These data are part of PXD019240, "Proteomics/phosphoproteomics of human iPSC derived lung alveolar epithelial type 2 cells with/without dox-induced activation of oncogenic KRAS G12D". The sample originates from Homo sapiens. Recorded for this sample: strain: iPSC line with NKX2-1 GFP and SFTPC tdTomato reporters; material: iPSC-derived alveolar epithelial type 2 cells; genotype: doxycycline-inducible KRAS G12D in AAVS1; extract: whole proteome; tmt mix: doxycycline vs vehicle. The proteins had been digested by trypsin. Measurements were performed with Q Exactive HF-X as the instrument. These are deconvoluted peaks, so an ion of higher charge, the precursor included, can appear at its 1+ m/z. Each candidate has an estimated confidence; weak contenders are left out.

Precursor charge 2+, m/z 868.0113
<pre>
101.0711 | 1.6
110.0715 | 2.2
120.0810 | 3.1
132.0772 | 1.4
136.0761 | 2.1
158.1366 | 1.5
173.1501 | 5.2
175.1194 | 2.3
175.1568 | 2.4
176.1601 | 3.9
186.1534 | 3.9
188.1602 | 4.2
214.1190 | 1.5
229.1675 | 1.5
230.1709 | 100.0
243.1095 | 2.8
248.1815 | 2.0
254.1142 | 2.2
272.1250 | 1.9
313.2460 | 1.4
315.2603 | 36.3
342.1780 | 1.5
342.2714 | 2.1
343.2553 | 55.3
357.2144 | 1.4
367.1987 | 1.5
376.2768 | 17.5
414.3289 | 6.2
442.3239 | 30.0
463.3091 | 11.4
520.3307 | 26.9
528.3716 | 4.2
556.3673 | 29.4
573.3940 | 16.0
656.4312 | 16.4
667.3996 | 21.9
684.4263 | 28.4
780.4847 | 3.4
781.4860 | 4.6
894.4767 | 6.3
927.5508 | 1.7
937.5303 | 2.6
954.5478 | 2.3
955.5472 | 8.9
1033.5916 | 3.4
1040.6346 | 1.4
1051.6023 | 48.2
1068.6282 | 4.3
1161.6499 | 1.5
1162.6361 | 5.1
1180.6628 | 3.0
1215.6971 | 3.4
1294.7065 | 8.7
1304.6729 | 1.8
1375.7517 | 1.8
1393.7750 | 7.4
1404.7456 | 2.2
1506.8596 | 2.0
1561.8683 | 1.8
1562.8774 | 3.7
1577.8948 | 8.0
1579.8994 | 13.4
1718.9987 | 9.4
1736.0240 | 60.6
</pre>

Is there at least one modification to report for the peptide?
Yes. Present: a TMT 6/10/11-plex tag on the N-terminus and a TMT 6/10/11-plex tag on K12.

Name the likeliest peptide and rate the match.
1. [TMT6plex]-IVNQPSSLFGSK[TMT6plex], 99%

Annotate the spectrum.
101.0711: immonium Q
120.0810: immonium F
214.1190: VN internal
230.1709: cleaved tag
243.1095: NQ internal
254.1142: PSS-H2O internal
272.1250: PSS internal
315.2603: a(1)
342.1780: VNQ internal
343.2553: b(1)
376.2768: y(1)
414.3289: a(2)
442.3239: b(2)
463.3091: y(2)
520.3307: y(3)
528.3716: a(3)
556.3673: b(3)
656.4312: a(4)
667.3996: y(4)
684.4263: b(4)
780.4847: y(5)
781.4860: b(5)
927.5508: a(7)
937.5303: b(7)-H2O
954.5478: y(7)
955.5472: b(7)
1033.5916: y(8)-H2O
1040.6346: a(8)
1051.6023: y(8)
1068.6282: b(8)
1161.6499: y(9)-H2O
1162.6361: y(9)-NH3
1215.6971: b(9)
1375.7517: y(11)-NH3

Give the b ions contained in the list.
b1, b2, b3, b4, b5, b7, b8 and b9.

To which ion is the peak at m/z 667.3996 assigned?
The ion observed at m/z 667.3996 is y(4). It represents the last 4 residues (FGSK), charge 1+.

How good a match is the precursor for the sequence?
Theoretical m/z 868.0114; mass error -0.1 ppm.

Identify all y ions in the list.
y1, y2, y3, y4, y5, y7 and y8.